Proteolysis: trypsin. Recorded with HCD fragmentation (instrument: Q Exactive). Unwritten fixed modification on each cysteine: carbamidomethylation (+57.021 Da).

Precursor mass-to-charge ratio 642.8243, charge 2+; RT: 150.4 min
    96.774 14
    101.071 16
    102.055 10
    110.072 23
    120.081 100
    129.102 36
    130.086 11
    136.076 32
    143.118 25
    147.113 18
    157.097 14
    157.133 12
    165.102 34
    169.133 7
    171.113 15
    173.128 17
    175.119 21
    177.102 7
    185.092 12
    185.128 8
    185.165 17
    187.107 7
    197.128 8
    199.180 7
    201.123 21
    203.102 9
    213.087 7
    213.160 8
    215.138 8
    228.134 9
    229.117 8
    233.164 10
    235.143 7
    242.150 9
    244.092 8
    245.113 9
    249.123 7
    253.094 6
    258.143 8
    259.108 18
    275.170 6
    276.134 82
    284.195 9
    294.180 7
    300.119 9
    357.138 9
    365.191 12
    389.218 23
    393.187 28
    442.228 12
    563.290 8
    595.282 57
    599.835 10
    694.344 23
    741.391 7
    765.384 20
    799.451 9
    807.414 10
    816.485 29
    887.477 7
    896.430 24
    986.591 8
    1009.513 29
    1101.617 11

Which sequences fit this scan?
1. FQLMAVPTGHPS, probability 99%

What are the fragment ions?
101.071 -> imm Q, 110.072 -> imm H, 120.081 -> imm F, 185.092 -> y2-H2O, 203.102 -> y2, 259.108 -> b2-NH3, 276.134 -> b2, 389.218 -> b3, 393.187 -> int(PTGH), 595.282 -> y6, 694.344 -> y7, 765.384 -> y8, 896.430 -> y9, 1009.513 -> y10

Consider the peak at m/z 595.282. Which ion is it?
That's y6 at m/z 595.282, in other words the last 6 residues (PTGHPS), charge 1+.